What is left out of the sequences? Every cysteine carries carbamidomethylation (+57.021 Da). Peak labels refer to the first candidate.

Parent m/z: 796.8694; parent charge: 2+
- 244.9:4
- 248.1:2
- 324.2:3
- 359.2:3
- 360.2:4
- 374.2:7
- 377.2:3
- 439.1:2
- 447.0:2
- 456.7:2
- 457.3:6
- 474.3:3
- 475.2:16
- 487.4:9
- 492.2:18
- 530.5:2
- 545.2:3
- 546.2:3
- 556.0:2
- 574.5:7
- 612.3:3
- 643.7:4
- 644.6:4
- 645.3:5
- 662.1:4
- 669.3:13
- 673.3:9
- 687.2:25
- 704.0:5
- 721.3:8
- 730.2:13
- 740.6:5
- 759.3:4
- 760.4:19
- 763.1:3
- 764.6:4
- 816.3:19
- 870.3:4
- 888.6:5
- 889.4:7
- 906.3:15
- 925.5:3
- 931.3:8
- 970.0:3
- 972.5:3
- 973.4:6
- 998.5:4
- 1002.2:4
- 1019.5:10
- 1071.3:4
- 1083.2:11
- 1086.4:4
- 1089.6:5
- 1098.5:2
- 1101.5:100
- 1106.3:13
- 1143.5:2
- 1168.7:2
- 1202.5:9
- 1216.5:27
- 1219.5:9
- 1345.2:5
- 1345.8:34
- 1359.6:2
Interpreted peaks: 248.1 is y2, 359.2 is y3-H2O, 360.2 is y3-NH3, 374.2 is b3, 377.2 is y3, 475.2 is y4-NH3, 487.4 is b4, 492.2 is y4, 645.3 is y6-NH3, 662.1 is y6, 669.3 is b6-H2O, 687.2 is b6, 759.3 is y7-H2O, 816.3 is b7, 906.3 is y8, 931.3 is b8, 1019.5 is y9, 1101.5 is b10, 1106.3 is y10, 1202.5 is y11-NH3, 1216.5 is b11, 1219.5 is y11, 1345.8 is b12
Ranking:
* YPIISIEDGLDEND (very strong, 99%)
PTMs: none
Calculated mass: 1591.7253 Da
Explained intensity: 65%
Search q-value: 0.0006
Source protein: Enolase (eno, P37869)
Taxon: Bacillus subtilis
Neutral mass: 1591.724 Da
Termini: one end was not made by the enzyme

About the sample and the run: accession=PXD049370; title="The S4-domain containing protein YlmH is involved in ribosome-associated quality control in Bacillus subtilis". Organism(s): Bacillus subtilis subsp. subtilis str. 168. Recorded for this sample: strain: 168; material: cells; medium: LB; extract: anti-FLAG affinity pull-down, in-gel tryptic digest. Digestion protease: trypsin. MS used: Q Exactive Plus. Expect fragment mass errors of up to 0.5 m/z.